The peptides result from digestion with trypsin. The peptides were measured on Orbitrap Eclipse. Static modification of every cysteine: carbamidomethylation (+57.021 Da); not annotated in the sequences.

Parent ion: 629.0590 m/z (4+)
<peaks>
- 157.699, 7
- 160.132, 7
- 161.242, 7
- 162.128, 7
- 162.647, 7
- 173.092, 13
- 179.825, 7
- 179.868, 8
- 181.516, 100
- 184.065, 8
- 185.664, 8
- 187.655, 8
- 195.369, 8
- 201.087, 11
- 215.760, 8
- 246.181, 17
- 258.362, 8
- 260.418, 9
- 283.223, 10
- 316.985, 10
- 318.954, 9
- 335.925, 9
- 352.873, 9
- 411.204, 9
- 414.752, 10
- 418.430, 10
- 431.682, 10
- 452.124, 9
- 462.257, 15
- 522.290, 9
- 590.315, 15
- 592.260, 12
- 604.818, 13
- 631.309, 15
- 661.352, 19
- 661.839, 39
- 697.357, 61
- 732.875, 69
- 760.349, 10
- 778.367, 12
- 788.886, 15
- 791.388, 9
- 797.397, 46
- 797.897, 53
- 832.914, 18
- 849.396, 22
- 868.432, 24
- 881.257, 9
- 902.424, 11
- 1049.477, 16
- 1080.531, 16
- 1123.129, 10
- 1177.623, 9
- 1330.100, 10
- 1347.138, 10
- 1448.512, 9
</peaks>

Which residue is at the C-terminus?
K, lysine.

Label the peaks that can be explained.
732.875 y13++, 697.357 y12++, 797.897 y14++ isotope, 797.397 y14++, 661.839 y11++, 868.432 y16++, 849.396 b7+, 661.352 y6+, 832.914 y15++, 246.181 y2+, 1080.531 y9+, 1049.477 b9+, 631.309 b5-H2O+, 590.315 y5+, 462.257 y4+, 788.886 y14-NH3++, 604.818 y10++, 173.092 internal-EA-CO, 778.367 b6+, 902.424 b8-H2O+, 201.087 internal-EA, 760.349 b6-H2O+

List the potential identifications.
1. EKYDLEAAEAANKYQQAQSEVK [0.99]

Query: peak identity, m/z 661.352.
The peak at m/z 661.352 belongs to y6+, i.e. the last 6 residues (AQSEVK), charge 1+.